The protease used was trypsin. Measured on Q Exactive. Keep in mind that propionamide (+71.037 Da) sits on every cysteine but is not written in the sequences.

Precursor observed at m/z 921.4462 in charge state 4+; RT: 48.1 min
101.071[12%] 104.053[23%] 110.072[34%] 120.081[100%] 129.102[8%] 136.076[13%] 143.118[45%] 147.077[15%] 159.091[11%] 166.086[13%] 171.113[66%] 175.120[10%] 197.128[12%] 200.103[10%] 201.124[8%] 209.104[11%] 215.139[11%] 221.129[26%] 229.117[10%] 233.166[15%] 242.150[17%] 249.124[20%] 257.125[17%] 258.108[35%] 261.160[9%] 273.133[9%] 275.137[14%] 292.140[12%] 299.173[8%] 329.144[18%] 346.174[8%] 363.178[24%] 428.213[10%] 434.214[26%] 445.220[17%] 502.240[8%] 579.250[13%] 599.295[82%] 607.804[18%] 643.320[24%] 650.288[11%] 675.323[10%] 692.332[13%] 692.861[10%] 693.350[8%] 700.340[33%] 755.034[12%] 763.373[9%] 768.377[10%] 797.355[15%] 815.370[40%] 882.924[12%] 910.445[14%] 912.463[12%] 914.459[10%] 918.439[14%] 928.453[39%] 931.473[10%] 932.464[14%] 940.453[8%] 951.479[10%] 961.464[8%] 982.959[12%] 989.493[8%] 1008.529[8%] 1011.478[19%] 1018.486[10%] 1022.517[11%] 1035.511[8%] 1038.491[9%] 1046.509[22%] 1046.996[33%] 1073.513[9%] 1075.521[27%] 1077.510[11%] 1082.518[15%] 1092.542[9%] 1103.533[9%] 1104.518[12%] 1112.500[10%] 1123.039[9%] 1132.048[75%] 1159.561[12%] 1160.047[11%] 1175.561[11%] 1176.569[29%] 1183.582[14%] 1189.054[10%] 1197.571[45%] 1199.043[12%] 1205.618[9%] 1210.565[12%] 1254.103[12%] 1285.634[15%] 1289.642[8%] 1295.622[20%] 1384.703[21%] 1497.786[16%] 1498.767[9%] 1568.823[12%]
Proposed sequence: VAAGEAGGITQHIGAYHVETENGMITFLDTPGHAAF (confidence 99%)
Chemical formula: C163H244N44O52S; Monoisotopic mass: 3681.7522 Da; Precursor error: +0.9 ppm; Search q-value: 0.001; Order not fixed by the main ion series: V1-A2, A6-H12, G14-E19, T20-E21, H33-A35
What each peak is: 166.086 -> y1; 445.220 -> y4; 502.240 -> y5; 599.295 -> y6; 700.340 -> y7; 815.370 -> y8; 928.453 -> y9; 1075.521 -> y10; 1176.569 -> y11; 1289.642 -> y12; 171.113 -> b2; 242.150 -> b3; 299.173 -> b4; 428.213 -> b5; 1092.542 -> b12; 1205.618 -> b13; 931.473 -> b19(2+); 1046.509 -> b21(2+); 1103.533 -> b22(2+); 1132.048 -> b23(2+); 755.034 -> b23(3+); 1197.571 -> b24(2+); 1254.103 -> b25(2+); 797.355 -> y8-H2O; 910.445 -> y9-H2O; 1123.039 -> b23-H2O(2+); 1189.054 -> b24-NH3(2+); 1295.622 -> b26-H2O(2+); 143.118 -> a2; 197.128 -> int IT-H2O; 200.103 -> int AAG; 201.124 -> int VE-CO; 209.104 -> int HA; 215.139 -> int IT; 221.129 -> int TF-CO; 229.117 -> int VE; 233.166 -> int FL-CO; 249.124 -> int TF; 258.108 -> int AGE; 261.160 -> int FL; 292.140 -> int PGH; 329.144 -> int AAGE; 363.178 -> int PGHA; 434.214 -> int PGHAA; 101.071 -> imm(Q); 104.053 -> imm(M); 110.072 -> imm(H); 120.081 -> imm(F); 136.076 -> imm(Y)